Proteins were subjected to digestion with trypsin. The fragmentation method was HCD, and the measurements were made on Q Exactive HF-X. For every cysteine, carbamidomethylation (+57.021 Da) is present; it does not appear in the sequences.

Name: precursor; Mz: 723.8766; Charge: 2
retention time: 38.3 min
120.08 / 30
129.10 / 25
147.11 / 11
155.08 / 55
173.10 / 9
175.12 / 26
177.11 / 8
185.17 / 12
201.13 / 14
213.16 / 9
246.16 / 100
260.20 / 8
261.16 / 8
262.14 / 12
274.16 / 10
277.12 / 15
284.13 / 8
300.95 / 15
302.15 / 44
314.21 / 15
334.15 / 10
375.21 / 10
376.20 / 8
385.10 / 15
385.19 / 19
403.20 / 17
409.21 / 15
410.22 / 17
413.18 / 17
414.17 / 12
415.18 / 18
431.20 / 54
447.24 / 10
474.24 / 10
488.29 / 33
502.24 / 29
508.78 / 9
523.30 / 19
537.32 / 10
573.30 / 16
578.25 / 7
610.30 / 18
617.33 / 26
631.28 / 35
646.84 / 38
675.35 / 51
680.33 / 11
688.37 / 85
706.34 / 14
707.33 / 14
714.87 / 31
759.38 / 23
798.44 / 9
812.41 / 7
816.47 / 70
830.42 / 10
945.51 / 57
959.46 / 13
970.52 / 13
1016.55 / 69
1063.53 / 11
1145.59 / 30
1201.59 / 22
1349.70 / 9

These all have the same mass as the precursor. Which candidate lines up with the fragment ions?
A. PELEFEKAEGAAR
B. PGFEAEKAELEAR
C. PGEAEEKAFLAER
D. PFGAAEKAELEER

Answer: B
Matched b and y ions by option: 4 for A, 22 for B, 8 for C and 5 for D.

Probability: 0.99
Identified fragments:
246.16  y2+
688.37  y6+
816.47  y7+
1016.55  y9+
945.51  y8+
155.08  b2+
431.20  b4+
675.35  y12++
302.15  b3+
646.84  y11++
631.28  b6+
488.29  y4+
714.87  precursor-H2O++
1145.59  y10+
120.08  Imm-F
502.24  b5+
175.12  y1+
617.33  y5+
759.38  b7+
1201.59  b11+
403.20  a4+
573.30  y10++
277.12  internal FE
959.46  b9+
334.15  internal GFE
375.21  y3+
474.24  a5+
274.16  a3+
830.42  b8+
508.78  y9++
812.41  b8-H2O+